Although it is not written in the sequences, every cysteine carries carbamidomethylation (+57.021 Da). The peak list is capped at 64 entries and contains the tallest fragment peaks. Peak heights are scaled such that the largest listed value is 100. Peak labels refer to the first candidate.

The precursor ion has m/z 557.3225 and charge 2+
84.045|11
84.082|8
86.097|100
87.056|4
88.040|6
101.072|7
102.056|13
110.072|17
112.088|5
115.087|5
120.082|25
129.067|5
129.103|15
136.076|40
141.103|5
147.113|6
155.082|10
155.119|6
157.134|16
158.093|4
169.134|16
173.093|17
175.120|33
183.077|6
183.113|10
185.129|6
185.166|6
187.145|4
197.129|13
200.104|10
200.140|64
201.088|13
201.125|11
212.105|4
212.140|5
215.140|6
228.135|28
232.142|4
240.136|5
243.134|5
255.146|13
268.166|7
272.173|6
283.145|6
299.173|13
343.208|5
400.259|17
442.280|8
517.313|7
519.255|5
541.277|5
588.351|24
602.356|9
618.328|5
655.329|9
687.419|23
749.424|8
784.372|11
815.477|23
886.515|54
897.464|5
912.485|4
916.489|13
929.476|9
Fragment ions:
y1 175.12
y5 517.31
y6 588.35
y7 687.42
y8 815.48
y9 886.52
b2 228.14
b3 299.17
y1-NH3 158.09
a1 87.06
a2 200.14
AT-H2O internal 155.08
IA-CO internal 157.13
AT internal 173.09
IA internal 185.13
AQ internal 200.10
imm. Q-NH3 84.05
imm. L/I 86.10
imm. Q 101.07
imm. R-NH3 112.09
Peptide candidates:
* NIAQVATAVAR, probability 0.99
Modified residues: none; Chemical formula: C47H84N16O15; Calculated monoisotopic mass: 1112.6302 Da; Precursor mass error: +0.2 ppm; Backbone bonds with an ion: 6 of 10; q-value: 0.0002; Protein match: histidine kinase (rcsC, A0ABY3YXY5); Neutral mass: 1112.630 Da; Order taken from the database: N1-I2, T7-A10

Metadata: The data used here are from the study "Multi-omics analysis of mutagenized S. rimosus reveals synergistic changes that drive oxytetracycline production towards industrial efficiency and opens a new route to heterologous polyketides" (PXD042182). The sample was prepared from Streptomyces rimosus subsp. rimosus. Sample details: material: cells. Digest: trypsin. Analysis was carried out on Q Exactive HF. Where isotope peaks gave a fragment's charge, it was converted to its singly charged m/z.